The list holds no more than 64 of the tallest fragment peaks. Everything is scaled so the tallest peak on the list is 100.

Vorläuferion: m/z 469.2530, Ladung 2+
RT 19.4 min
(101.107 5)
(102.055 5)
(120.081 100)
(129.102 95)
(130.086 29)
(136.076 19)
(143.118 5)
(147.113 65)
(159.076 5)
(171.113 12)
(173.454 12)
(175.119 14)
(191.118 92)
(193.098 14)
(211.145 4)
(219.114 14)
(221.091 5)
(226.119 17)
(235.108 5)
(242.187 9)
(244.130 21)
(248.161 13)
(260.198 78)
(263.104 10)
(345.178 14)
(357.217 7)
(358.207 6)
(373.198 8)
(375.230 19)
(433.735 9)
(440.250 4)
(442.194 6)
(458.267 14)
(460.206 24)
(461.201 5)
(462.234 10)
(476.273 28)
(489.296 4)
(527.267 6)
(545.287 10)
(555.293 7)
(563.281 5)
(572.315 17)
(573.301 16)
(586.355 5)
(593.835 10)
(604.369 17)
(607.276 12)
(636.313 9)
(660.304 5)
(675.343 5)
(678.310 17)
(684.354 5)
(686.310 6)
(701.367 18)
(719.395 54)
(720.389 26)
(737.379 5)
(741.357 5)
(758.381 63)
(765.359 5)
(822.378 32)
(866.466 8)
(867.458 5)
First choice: AFN(+0.98)KTDLK
Probability correct: 99%
Could also be: -
PTMs: deamidation on N3
Chemical formula: C42H68N10O14
Calculated monoisotopic mass: 936.4916 Da
Bond coverage: 7 of 7
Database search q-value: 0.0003
Protein match: Acetyl-CoA C-acetyltransferase (atoB, D5RE94)
Measured neutral mass: 936.491 Da
Order not shown by the fragments: none
Explained peaks: imm(K) at 101.107 | imm(F) at 120.081 | y1-H2O at 129.102 | y1-NH3 at 130.086 | y1 at 147.113 | a2 at 191.118 | b2 at 219.114 | int(FN(+0.98)-CO) at 235.108 | y2-H2O at 242.187 | int(N(+0.98)K) at 244.130 | y2 at 260.198 | int(FN(+0.98)) at 263.104 | int(N(+0.98)KT) at 345.178 | y3-H2O at 357.217 | y3 at 375.230 | y7++ at 433.735 | y4-H2O at 458.267 | int(N(+0.98)KTD) at 460.206 | b4 at 462.234 | y4 at 476.273 | b5 at 563.281 | y5-H2O at 586.355 | y5 at 604.369 | b6-H2O at 660.304 | b6 at 678.310 | y6 at 719.395 | y7 at 866.466

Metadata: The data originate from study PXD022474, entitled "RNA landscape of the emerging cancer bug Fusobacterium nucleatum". The sample was obtained from Fusobacterium nucleatum subsp. nucleatum ATCC 23726. Conditions of this sample: strain: ATCC 23726. Cleaved with trypsin. Tandem mass spectra were obtained on Orbitrap Fusion by means of HCD fragmentation.